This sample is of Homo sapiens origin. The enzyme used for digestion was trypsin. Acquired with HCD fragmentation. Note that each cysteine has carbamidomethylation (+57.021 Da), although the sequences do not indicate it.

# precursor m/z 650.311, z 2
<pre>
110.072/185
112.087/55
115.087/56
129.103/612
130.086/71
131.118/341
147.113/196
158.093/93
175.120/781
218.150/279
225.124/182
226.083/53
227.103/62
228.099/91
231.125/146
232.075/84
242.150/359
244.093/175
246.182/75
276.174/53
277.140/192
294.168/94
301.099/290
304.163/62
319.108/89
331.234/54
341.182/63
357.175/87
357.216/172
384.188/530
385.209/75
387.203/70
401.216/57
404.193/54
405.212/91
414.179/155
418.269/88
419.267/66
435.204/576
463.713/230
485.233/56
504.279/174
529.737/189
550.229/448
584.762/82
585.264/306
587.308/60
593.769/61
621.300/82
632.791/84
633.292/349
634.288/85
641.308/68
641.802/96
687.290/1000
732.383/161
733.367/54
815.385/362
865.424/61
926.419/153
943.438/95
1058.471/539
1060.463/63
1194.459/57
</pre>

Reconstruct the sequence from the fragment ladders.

In neutral form, the 2+ precursor at m/z 650.311 has a mass of 1298.607 Da.

The y series goes from the C-terminus, and its starting value is water plus a proton (19.018):
y1 175.120: +156.102 = R
y2 304.163: +129.043 = E
y3 435.204: +131.041 = M
y4 550.229: +115.025 = D
y5 687.290: +137.061 = H
y6 815.385: +128.095 = K
y7 943.438: +128.053 = Q
y8 1058.471: +115.033 = D
MH+ exceeds the last y ion by 241.14, corresponding to a gap, perhaps L/I + Q

Stepping through the b ions from the N-terminus, beginning from a proton (1.007):
b2 242.150: +241.143 = a gap, perhaps L/I + Q
b3 357.175: +115.025 = D
b4 485.233: +128.058 = Q
b ion 865.424: +380.191 = an open gap
End of the b ladder to MH+ - H2O: 416.18 = an open gap

These steps get as far as [241.143 Da]DQKHDMER, leaving the gaps open.

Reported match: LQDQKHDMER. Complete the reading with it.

LQ weighs 241.143, for the gap of 241.143.
Its calculated mass is 1298.604 Da, and the precursor gives 1298.607.

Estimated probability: 0.99
What each peak is: 110.072 is Imm-H, 112.087 is Imm-R-NH3, 158.093 is y1-NH3, 175.120 is y1, 225.124 is b2-NH3, 242.150 is b2, 244.093 is int. QD, 304.163 is y2, 357.175 is b3, 435.204 is y3, 463.713 is y7-NH3++, 485.233 is b4, 529.737 is y8++, 550.229 is y4, 584.762 is y9-H2O++, 593.769 is y9++, 641.308 is parent-H2O++, 641.802 is parent-NH3++, 687.290 is y5, 732.383 is b6-H2O, 733.367 is b6-NH3, 815.385 is y6, 865.424 is b7, 926.419 is y7-NH3, 943.438 is y7, 1058.471 is y8